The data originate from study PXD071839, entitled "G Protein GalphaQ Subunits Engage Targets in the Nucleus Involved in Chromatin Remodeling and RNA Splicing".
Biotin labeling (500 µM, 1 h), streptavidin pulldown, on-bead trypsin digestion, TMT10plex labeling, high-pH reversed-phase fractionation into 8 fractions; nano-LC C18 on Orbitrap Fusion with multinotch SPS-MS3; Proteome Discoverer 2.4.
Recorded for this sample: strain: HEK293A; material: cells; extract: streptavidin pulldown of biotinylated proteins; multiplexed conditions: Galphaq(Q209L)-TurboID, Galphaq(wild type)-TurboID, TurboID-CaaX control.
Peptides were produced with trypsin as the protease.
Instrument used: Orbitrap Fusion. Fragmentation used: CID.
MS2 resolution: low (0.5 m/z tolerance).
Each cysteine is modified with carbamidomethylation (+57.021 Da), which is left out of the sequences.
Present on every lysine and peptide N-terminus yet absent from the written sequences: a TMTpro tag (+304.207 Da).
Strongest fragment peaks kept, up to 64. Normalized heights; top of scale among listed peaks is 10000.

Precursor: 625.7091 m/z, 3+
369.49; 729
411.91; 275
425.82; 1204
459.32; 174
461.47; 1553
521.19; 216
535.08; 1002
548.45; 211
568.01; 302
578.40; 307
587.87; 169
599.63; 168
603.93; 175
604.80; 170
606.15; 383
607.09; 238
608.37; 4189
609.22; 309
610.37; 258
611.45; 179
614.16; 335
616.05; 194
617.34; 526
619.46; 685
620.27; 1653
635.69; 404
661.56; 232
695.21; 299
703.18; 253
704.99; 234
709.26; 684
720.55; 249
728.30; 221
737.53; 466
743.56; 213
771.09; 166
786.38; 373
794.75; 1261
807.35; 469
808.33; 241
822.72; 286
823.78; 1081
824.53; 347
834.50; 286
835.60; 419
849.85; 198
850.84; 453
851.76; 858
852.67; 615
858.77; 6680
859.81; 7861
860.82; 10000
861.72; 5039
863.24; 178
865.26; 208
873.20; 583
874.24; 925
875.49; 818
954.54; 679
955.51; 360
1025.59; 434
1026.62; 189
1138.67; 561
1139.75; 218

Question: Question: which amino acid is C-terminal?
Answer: R, that is, arginine.

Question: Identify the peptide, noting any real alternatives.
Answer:
1. KLAFSNFGNLR (0.99)

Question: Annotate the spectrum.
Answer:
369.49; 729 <?>
411.91; 275 <?>
425.82; 1204 <b2^2>
459.32; 174 <y4>
461.47; 1553 <b3^2>
521.19; 216 <?>
535.08; 1002 <b4^2>
548.45; 211 <?>
568.01; 302 <?>
578.40; 307 <b5^2>
587.87; 169 <?>
599.63; 168 <?>
603.93; 175 <?>
604.80; 170 <?>
606.15; 383 <?>
607.09; 238 <?>
608.37; 4189 <?>
609.22; 309 <?>
610.37; 258 <?>
611.45; 179 <?>
614.16; 335 <?>
616.05; 194 <?>
617.34; 526 <?>
619.46; 685 <?>
620.27; 1653 <?>
635.69; 404 <?>
661.56; 232 <?>
695.21; 299 <?>
703.18; 253 <?>
704.99; 234 <?>
709.26; 684 <?>
720.55; 249 <y6>
728.30; 221 <?>
737.53; 466 <?>
743.56; 213 <?>
771.09; 166 <?>
786.38; 373 <?>
794.75; 1261 <b9^2>
807.35; 469 <?>
808.33; 241 <?>
822.72; 286 <a2>
823.78; 1081 <?>
824.53; 347 <?>
834.50; 286 <?>
835.60; 419 <?>
849.85; 198 <?>
850.84; 453 <?>
851.76; 858 <?>
852.67; 615 <?>
858.77; 6680 <?>
859.81; 7861 <?>
860.82; 10000 <?>
861.72; 5039 <?>
863.24; 178 <?>
865.26; 208 <?>
873.20; 583 <?>
874.24; 925 <?>
875.49; 818 <?>
954.54; 679 <y8>
955.51; 360 <y8 isotope>
1025.59; 434 <y9>
1026.62; 189 <y9 isotope>
1138.67; 561 <y10>
1139.75; 218 <y10 isotope>

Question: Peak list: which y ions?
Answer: y4, y6, y8, y9 and y10.

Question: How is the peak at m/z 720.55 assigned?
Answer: The peak at m/z 720.55 is assigned to y6, which represents the last 6 residues (NFGNLR), charge 1+.